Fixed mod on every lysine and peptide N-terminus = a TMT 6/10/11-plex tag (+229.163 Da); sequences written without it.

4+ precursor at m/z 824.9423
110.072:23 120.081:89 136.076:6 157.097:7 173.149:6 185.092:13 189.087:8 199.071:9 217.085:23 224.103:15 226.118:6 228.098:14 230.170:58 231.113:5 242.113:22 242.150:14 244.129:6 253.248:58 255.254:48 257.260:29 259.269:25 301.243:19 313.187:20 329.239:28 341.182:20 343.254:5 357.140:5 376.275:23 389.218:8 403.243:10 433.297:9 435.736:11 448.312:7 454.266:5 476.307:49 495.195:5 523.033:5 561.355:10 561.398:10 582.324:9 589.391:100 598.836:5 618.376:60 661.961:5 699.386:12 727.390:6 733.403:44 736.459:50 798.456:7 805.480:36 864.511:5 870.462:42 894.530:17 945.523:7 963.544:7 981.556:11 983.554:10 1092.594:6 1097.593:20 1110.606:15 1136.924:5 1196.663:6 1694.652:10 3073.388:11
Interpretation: VFLFSASEFDPSGVLQFVNLHDGGQK
Estimated probability: 0.99
Mods: only the fixed ones
Explained intensity: 72%
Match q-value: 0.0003
Protein match: Protein kinase domain-containing protein (KIW84_010540, A0A9D5BBJ6)
Residues: 278-303
Protein's organism: Pisum sativum
Precursor neutral mass: 3295.740 Da
Residues the ladder does not order: S5-A6, F9-F17, G24-Q25
Assigned peaks: y1 376.28, y3 561.36, y4 618.38, y5 733.40, y6 870.46, y6++ 435.74, y7 983.55, y8 1097.59, y9 1196.66, y9++ 598.84, b1 329.24, b2 476.31, b3 589.39, b4 736.46, b6 894.53, b7 981.56, b8 1110.61, y11-H2O++ 727.39, b5-H2O 805.48, b7-H2O 963.54, b8-H2O 1092.59, a1 301.24, a2 448.31, a3 561.40, internal GV 157.10, internal PS 185.09, internal PSG-H2O 224.10, internal SGV-H2O 226.12, internal PSG 242.11, internal LQ 242.15, internal SGV 244.13, internal PSGV 341.18, internal DPSG 357.14, internal LQF 389.22, internal PSGVL 454.27, internal PSGVLQ 582.32, imm. H 110.07, imm. F 120.08, intact tag 230.17

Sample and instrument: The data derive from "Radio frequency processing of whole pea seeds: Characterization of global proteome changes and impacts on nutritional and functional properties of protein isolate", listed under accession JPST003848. The sample is from Lathyrus oleraceus subsp. oleraceus. Conditions of this sample: material: seed protein isolate. The protease here was trypsin. Acquisition instrument: Q Exactive.